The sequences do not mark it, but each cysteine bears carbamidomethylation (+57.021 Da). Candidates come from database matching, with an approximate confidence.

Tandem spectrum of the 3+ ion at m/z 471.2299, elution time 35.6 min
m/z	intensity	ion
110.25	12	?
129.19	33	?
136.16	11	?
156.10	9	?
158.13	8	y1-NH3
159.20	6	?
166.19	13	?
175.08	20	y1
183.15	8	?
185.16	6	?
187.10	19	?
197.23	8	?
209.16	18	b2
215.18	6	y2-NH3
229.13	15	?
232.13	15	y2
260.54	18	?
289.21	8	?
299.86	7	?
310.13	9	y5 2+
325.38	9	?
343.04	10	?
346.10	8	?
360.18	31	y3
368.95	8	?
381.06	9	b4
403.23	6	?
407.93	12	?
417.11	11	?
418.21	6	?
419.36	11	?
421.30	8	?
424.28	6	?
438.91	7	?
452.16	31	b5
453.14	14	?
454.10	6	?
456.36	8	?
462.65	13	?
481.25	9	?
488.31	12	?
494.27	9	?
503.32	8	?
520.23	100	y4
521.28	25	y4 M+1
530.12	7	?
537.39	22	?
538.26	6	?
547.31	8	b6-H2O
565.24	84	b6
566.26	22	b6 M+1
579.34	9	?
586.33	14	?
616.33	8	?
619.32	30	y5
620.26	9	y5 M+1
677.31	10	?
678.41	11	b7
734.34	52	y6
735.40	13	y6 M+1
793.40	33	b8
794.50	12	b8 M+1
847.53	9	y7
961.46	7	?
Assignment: AHGDALLDVCQGR, 0.99
Modifications: only the fixed ones
Chemical formula: C57H94N20O20S
Monoisotopic mass: 1410.6674 Da
Precursor error: +0.3 ppm
Explained intensity: 56%
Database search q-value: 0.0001

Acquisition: Taxon: Methylorubrum extorquens PA1. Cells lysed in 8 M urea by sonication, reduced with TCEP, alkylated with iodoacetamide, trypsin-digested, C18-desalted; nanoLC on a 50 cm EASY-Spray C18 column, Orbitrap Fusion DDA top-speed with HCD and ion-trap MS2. Sample details: strain: PA1; material: bacterial cells; setting: in planta (Arabidopsis thaliana phyllosphere). The proteins underwent trypsin digestion. Which instrument and fragmentation? Orbitrap Fusion and HCD. MS2 resolution: low (0.5 m/z tolerance).